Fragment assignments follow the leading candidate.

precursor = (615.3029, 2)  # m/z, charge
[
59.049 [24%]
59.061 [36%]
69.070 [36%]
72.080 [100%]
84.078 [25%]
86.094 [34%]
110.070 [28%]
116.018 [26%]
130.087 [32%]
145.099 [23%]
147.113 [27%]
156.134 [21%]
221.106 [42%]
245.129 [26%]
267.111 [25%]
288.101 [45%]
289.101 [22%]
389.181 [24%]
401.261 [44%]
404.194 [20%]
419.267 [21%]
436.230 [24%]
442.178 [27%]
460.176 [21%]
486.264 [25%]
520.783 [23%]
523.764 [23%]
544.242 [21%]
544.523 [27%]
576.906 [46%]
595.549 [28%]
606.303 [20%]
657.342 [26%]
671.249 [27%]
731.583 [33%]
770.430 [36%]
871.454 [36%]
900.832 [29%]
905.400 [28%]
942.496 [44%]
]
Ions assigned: 72.08 [V immonium], 86.09 [L/I immonium], 110.07 [H immonium], 130.09 [y(1)-NH3], 147.11 [y(1)], 288.10 [b(2)], 389.18 [y(3)-H2O], 442.18 [b(4)-H2O], 606.30 [precursor-H2O++], 657.34 [y(5)], 770.43 [y(6)], 871.45 [y(7)], 942.50 [y(8)]
Assignment: [Formyl]-C[Carbamidomethyl]VATLLHEMK
Probability correct: 55%

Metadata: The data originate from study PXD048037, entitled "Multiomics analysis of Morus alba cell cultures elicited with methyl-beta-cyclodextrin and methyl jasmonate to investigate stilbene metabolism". The sample was obtained from Morus alba. Lyophilized cells washed, phenol protein extraction, methanol/ammonium acetate precipitation, trypsin digestion, C18 cleanup; Agilent 1290 UHPLC with AdvanceBio Peptide mapping column, 3-40% ACN gradient, 6550 iFunnel Q-TOF, Auto MS/MS top 20, label-free. The sample: material: suspension culture cells; extract: total protein, phenol extraction, tryptic digest; time: 48 h. Digested with trypsin. The mass spectrometer used was 6550 iFunnel Q-TOF LC/MS, with CID as the fragmentation method.